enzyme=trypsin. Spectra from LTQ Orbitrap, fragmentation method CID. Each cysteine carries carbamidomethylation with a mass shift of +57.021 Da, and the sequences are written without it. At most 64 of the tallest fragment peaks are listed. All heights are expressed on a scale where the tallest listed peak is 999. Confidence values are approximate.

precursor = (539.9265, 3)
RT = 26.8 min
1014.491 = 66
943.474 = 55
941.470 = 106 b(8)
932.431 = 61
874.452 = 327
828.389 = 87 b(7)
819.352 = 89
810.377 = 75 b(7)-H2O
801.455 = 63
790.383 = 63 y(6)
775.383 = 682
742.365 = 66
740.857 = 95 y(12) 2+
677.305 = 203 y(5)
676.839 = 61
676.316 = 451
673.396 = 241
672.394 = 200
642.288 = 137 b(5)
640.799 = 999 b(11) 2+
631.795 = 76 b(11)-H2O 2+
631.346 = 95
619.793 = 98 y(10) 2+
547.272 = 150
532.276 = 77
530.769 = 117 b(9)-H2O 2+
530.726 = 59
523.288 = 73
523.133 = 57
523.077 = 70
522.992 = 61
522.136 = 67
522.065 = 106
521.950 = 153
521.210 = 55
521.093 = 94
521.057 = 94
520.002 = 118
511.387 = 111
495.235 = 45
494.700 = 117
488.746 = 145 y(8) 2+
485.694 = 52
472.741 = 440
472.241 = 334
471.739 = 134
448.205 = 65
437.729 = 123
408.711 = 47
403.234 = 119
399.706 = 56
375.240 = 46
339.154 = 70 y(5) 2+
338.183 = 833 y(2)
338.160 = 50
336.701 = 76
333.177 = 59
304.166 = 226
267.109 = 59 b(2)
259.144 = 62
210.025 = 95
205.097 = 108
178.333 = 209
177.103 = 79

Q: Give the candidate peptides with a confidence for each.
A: HEIFDSVIHSDYR (0.99)

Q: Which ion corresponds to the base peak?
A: That peak, m/z 640.799, is b(11) 2+: the first 11 residues (HEIFDSVIHSD), charge 2+.

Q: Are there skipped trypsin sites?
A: No site was missed.